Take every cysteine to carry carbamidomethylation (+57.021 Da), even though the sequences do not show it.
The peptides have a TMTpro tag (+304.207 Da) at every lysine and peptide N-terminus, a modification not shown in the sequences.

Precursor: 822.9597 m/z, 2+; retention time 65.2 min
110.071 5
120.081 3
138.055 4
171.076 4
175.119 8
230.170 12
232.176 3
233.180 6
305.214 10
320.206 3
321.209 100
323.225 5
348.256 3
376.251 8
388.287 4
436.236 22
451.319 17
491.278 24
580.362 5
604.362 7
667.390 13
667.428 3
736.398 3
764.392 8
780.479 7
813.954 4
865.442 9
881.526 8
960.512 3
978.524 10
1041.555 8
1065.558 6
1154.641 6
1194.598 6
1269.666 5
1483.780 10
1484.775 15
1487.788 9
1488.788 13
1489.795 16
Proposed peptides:
* ADICTLSEK (99%)
Modifications: only the fixed ones | Molecular formula: C58[13C]14H123N13[15N]4O23S | Calculated monoisotopic mass: 1643.9050 Da | Precursor mass error: -0.1 ppm | Backbone bonds with an ion: 8 of 8 | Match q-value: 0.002 | Source protein: Albumin (ALB, P02768) | Position in protein: 535-543 | Organism: Homo sapiens | Precursor neutral mass: 1643.905 Da | Order not fixed by the main ion series: none
Ion assignments:
mz,ion
305.214,intact tag
348.256,a1
376.251,b1
451.319,y1
491.278,b2
580.362,y2
604.362,b3
667.390,y3
736.398,a4
764.392,b4
780.479,y4
813.954,p-H2O++
865.442,b5
881.526,y5
960.512,b6-H2O
978.524,b6
1041.555,y6
1065.558,b7
1154.641,y7
1194.598,b8
1269.666,y8

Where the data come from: The biological source of the sample is Homo sapiens. Digested with trypsin. The fragmentation method was HCD, and the measurements were made on Orbitrap Exploris 480.